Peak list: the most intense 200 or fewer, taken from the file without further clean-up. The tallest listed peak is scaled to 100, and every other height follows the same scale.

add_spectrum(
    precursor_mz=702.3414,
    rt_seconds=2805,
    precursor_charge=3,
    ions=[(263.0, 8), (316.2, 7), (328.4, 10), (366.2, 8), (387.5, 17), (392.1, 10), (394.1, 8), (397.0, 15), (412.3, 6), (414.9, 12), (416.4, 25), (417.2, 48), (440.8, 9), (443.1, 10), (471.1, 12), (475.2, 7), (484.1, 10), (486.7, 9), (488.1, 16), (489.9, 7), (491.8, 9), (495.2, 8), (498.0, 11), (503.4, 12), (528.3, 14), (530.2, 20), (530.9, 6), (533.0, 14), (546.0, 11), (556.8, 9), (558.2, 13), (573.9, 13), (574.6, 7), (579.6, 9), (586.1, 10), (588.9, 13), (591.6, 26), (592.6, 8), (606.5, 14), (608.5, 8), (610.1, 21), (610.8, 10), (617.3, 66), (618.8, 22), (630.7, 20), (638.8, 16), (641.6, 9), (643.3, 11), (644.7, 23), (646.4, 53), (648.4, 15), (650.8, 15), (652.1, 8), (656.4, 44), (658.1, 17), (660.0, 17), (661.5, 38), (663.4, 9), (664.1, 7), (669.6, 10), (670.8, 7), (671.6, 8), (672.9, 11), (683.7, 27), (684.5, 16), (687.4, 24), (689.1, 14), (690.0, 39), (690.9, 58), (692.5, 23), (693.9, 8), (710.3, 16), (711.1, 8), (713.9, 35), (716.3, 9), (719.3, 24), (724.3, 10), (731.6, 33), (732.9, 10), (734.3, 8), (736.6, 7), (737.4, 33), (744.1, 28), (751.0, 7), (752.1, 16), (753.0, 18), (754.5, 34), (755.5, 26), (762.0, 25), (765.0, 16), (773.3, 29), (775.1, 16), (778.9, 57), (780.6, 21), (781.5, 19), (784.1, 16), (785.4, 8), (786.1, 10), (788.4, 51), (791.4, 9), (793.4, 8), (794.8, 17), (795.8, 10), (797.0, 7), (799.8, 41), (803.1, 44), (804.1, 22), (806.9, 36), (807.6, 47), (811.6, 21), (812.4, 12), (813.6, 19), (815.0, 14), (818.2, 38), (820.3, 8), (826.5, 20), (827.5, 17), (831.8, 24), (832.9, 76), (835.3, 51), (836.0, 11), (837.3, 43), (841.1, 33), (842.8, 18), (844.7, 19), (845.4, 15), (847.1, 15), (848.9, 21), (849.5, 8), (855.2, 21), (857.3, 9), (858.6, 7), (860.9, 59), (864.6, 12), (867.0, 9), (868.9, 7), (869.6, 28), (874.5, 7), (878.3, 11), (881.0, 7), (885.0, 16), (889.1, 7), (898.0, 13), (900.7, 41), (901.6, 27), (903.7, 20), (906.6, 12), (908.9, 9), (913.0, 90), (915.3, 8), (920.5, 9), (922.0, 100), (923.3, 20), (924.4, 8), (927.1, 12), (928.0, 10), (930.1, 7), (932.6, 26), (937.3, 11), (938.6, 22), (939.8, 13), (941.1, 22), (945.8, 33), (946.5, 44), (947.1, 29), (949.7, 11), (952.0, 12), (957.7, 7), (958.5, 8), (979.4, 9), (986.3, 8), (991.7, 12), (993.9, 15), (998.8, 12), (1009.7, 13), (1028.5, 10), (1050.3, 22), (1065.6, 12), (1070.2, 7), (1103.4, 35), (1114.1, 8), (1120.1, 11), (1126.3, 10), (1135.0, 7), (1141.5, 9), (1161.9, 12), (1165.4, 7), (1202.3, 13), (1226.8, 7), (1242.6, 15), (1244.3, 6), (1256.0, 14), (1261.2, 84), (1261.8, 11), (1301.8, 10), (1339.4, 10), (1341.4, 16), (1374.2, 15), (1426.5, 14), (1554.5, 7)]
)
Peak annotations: 417.2 -> y3 +QNR | 530.2 -> y4 +I | 617.3 -> y5 +S | 731.6 -> y6 +N | 366.2 -> y6++ | 610.8 -> y10++ | 646.4 -> y11++ +A | 835.3 -> y14++ +ETF | 922.0 -> y16++ +SS | 263.0 -> b2 +YV | 788.4 -> b14++ | 908.9 -> b16++ +IQ
Ranking:
1. YVSSETFANDFINSIQNR - 0.99
PTMs: none | Chemical formula: C92H137N25O32 | Calculated mass: 2103.9861 Da | Share of listed intensity explained: 12% | Taxon: Trichococcus patagoniensis

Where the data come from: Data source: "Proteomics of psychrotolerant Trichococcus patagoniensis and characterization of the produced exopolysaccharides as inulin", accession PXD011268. Sampled organism(s): Trichococcus patagoniensis. Experimental condition: strain: DSM 18806T; material: cells; treatment: growth at 0 °C; extract: French press lysate, in-gel tryptic digest; fraction: gel slice b. The proteins underwent trypsin digestion. MS2 spectra: CID, acquired on LTQ Orbitrap. The fragment scans are low resolution (about ±0.5 m/z).